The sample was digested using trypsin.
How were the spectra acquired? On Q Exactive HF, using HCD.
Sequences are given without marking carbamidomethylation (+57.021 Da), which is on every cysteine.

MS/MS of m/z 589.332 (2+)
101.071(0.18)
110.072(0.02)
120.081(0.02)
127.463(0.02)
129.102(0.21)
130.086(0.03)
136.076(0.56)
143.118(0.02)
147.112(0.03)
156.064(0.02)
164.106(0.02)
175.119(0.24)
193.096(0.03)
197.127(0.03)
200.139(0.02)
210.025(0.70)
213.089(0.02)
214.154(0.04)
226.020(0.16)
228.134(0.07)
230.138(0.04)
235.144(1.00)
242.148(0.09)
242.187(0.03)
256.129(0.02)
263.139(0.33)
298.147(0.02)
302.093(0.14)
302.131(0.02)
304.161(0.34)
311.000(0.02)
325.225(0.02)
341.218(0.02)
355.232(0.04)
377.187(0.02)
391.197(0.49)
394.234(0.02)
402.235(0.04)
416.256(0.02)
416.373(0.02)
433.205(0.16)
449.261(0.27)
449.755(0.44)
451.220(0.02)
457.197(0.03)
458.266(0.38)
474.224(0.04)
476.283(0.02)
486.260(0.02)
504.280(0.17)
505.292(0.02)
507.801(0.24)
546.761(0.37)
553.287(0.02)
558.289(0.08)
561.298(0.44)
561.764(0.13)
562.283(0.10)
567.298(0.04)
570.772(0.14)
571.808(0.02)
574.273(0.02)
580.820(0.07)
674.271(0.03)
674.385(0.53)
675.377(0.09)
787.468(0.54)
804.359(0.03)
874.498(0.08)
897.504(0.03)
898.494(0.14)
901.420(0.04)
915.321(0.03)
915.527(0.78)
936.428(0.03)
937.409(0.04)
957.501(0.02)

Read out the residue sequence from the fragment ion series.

With m/z 589.332 and charge 2+, the precursor has a neutral mass of 1176.649 Da.

y series, read from the C-terminus, starting from water plus a proton (19.018):
y1 175.119: +156.101 = R
y2 304.161: +129.042 = E
y3 433.205: +129.044 = E
y4 561.298: +128.093 = K
y5 674.385: +113.087 = L/I
y6 787.468: +113.083 = L/I
y7 915.527: +128.059 = Q
Delta mass, final y ion to intact peptide (MH+): 262.13 = possibly V + Y

b-ion ladder, read starting at the N-terminus, from a single proton (1.007):
b2 263.139: +262.132 = possibly V + Y
b3 391.197: +128.058 = Q
b4 504.280: +113.083 = L/I
b 874.498: +370.218 = a gap, not read here
Final b -> MH+ less water: 285.15 = possibly E + R, or V + W

Partial sequence: {262.132}QLLKEER. L is written for L/I.

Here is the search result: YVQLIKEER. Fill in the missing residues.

Gap 262.132 -> YV (262.132)
The whole peptide comes to 1176.650 Da, against 1176.649 measured.

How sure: 0.99
Peak identities: Q immonium 101.071, Y immonium 136.076, y1 175.119, internal VQ-CO 200.139, internal QL-CO 214.154, internal VQ 228.134, a2 235.144, internal QL 242.148, internal IK 242.187, b2 263.139, y2 304.161, internal VQL 341.218, internal QLI 355.232, b3 391.197, y6++ 394.234, y3 433.205, y7-H2O++ 449.261, y7-NH3++ 449.755, y7++ 458.266, a4 476.283, b4 504.280, y8++ 507.801, y4 561.298, parent-NH3++ 580.820, y5 674.385, y6 787.468, b7 874.498, y7-H2O 897.504, y7-NH3 898.494, y7 915.527